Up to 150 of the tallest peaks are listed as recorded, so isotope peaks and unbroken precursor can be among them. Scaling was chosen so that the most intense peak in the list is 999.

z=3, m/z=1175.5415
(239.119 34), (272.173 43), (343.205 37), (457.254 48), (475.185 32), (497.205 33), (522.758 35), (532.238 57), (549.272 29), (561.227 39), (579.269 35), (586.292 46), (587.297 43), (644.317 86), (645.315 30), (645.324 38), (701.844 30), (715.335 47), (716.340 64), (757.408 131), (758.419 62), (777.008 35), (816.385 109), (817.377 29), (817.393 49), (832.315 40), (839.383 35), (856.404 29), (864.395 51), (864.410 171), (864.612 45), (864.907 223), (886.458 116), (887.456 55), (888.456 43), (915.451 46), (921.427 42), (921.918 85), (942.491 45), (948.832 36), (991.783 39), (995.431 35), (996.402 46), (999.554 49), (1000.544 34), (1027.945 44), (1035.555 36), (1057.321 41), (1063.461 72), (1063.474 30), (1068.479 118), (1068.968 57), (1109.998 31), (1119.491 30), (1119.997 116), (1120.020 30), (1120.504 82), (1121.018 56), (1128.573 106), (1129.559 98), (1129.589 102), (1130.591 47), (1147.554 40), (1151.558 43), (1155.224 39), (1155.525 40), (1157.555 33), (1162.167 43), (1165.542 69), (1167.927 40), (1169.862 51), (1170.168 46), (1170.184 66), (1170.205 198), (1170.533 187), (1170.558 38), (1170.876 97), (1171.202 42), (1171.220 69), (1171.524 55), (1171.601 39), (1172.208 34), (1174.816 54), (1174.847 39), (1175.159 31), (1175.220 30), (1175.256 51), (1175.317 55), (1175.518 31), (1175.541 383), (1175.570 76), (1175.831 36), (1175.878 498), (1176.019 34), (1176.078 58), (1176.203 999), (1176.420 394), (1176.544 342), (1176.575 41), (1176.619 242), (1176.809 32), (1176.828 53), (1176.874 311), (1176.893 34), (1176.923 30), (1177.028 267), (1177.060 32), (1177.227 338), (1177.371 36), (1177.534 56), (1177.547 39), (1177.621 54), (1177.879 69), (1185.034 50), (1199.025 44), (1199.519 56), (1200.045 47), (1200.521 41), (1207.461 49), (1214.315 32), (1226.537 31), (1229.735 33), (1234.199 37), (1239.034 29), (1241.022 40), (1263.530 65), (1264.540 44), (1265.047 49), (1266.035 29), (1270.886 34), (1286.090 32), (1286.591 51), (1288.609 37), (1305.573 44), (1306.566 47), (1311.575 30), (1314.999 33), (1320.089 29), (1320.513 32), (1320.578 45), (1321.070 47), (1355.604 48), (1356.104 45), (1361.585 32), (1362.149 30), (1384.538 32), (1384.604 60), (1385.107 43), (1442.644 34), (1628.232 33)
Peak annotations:
1176.203: p^3 M+2
1175.878: p^3 M+1
1175.541: p^3
1176.544: p^3 M+3
864.907: y15^2 M+1
1170.205: p-17^3 M+1
1170.533: p-17^3 M+2
864.410: y15^2
757.408: b7
1068.479: y18^2
886.458: b8
816.385: y7
1128.573: b10
1170.876: p-17^3 M+3
644.317: b6
1263.530: y21^2
1384.604: y23^2
1199.519: y20^2 M+1
887.456: b8 M+1
1169.862: p-17^3
817.393: y7 M+1
999.554: b9
457.254: y4
715.335: y6
586.292: y5
915.451: y8
1199.025: y20^2
1385.107: y23^2 M+1
272.173: y2
888.456: b8 M+2
921.427: y16^2
645.324: b6 M+1
1288.609: b11
343.205: y3
1157.555: y10
1109.998: y19-18^2
645.315: b6 M+1
1311.575: y22-17^2
1320.089: y22^2
Possible identities:
#1 ISNSELLELEC(+57.02)TFM(+15.99)NPC(+57.02)ALENQVTEENAPR (very strong)
Precursor mass error: +3.4 ppm
Explained intensity: 43%
Bond coverage: 17 of 29
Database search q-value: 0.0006
Taxon: Candidatus Lokiarchaeum

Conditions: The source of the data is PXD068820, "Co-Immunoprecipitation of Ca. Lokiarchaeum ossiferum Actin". Source species: Candidatus Lokiarchaeum ossiferum. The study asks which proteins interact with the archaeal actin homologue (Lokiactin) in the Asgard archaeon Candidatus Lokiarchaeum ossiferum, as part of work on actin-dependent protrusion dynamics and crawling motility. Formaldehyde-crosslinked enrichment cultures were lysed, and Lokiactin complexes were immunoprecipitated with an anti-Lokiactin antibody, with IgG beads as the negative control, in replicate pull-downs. Enzyme used for proteolysis: trypsin. Mass spectrometer: timsTOF HT.